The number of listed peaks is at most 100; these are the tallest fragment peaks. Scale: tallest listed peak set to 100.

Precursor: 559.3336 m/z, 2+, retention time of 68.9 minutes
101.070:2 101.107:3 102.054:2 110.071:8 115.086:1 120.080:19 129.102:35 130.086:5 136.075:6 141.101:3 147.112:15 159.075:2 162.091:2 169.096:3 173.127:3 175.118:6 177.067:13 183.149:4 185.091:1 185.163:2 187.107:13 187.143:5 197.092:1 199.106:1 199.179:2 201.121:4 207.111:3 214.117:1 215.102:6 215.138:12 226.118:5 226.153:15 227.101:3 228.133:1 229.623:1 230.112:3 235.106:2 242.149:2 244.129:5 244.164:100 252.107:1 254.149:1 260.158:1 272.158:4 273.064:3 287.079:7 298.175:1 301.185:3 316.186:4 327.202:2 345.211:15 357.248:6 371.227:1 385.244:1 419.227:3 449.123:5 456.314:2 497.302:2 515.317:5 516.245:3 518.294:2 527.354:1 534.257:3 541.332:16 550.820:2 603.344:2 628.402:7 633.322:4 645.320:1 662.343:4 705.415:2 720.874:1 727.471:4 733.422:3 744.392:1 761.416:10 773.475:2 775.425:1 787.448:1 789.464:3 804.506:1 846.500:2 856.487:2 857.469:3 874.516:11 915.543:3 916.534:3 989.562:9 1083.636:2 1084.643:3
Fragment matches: 147.112 -> y1, 244.164 -> y2, 357.248 -> y3, 456.314 -> y4, 527.354 -> y5, 628.402 -> y6, 727.471 -> y7, 989.562 -> y9, 244.129 -> b2, 662.343 -> b6, 761.416 -> b7, 129.102 -> y1-H2O, 130.086 -> y1-NH3, 226.153 -> y2-H2O, 226.118 -> b2-H2O, 227.101 -> b2-NH3, 645.320 -> b6-NH3, 744.392 -> b7-NH3, 856.487 -> b8-H2O, 857.469 -> b8-NH3, 101.107 -> a1, 733.422 -> a7, 550.820 -> p-NH3^2+, 173.127 -> VT-CO internal, 201.121 -> VT internal, 254.149 -> VTA-H2O internal, 272.158 -> VTA internal, 371.227 -> VTAV internal, 385.244 -> TAVL internal, 419.227 -> FVTA internal, 120.080 -> F immonium
Top hit: KDFVTAVLPK, probability 99%
Elemental formula: C53H88N12O14 | Theoretical neutral mass: 1116.6543 Da | Error: -1.5 ppm | Bond coverage: 9 of 9 | Protein match: Sec translocon accessory complex subunit YajC (VC_0742, Q9KTY8) | Position in protein: 95-104 | Taxon: Vibrio cholerae | Measured neutral mass: 1116.653 Da | Order not shown by the fragments: none

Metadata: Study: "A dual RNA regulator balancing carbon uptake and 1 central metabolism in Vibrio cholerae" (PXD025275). Species of origin: Vibrio cholerae O1 biovar El Tor str. N16961. Conditions of this sample: material: cell lysate immunoprecipitate; genotype: wild type with SPA-tagged vcdP over-expression plasmid; treatment: anti-FLAG pull-down; medium: LB; time: mid-log phase. Digest: trypsin. Fragmentation was carried out by HCD, with Q Exactive Plus as the instrument.